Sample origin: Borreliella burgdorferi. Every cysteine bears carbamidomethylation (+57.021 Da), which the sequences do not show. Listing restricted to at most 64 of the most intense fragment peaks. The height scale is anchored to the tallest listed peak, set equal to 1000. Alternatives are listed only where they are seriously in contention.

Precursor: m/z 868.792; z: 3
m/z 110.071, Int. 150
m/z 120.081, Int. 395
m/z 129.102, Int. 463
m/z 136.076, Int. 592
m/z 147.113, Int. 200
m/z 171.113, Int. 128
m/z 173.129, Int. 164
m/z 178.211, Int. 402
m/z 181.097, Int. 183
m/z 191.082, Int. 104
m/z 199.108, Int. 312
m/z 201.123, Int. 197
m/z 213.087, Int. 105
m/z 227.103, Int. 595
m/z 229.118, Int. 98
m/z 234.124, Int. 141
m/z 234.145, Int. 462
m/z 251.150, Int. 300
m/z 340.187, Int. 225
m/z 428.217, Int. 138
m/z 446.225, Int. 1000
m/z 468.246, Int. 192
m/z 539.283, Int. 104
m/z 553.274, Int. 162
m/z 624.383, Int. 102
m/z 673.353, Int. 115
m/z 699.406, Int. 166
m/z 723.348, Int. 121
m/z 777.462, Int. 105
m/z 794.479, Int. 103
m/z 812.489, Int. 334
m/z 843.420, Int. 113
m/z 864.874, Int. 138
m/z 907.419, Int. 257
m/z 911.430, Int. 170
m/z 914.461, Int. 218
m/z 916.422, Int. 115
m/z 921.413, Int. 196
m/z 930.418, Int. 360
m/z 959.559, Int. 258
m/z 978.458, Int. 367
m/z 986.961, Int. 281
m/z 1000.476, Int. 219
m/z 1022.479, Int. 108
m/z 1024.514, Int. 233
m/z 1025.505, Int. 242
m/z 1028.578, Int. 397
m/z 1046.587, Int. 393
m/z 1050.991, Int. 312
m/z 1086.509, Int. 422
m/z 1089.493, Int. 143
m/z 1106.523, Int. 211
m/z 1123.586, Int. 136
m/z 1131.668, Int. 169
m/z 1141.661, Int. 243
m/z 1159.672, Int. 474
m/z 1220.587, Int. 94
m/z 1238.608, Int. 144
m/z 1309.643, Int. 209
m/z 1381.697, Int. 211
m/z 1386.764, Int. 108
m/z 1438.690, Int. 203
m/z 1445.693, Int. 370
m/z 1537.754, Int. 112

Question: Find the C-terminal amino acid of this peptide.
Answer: Lysine [K].

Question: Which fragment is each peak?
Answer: y1 = 147.113 | y2 = 234.145 | y4 = 446.225 | y6 = 673.353 | y8 = 907.419 | y9 = 978.458 | y10 = 1106.523 | y13 = 1445.693 | y13++ = 723.348 | y19++ = 1025.505 | b7 = 699.406 | b8 = 812.489 | b9 = 959.559 | b10 = 1046.587 | b11 = 1159.672 | y1-H2O = 129.102 | y4-H2O = 428.217 | y8-CH4SO = 843.420 | y9-CH4SO = 914.461 | y10-NH3 = 1089.493 | y13-CH4SO = 1381.697 | b8-H2O = 794.479 | b10-H2O = 1028.578 | b11-H2O = 1141.661 | a11 = 1131.668 | int SL-CO = 173.129 | int PE-CO = 199.108 | int SL = 201.123 | int PD = 213.087 | int PE = 227.103 | int IPE = 340.187 | int PEIQ = 468.246 | int PEIQA = 539.283 | F immonium = 120.081

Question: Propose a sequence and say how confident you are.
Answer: KILEAGSLFSIPEIQASM[Oxidation]NLPDSK (prob. 99%)

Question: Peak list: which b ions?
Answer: b7, b8, b9, b10 and b11.

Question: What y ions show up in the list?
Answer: y1, y2, y4, y6, y8, y9, y10, y13 and y19.

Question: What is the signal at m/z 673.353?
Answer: The ion at m/z 673.353 is y6, corresponding to the last 6 residues (NLPDSK), charge 1+.

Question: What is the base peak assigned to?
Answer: m/z 446.225 is identified as y4, representing the last 4 residues (PDSK), charge 1+.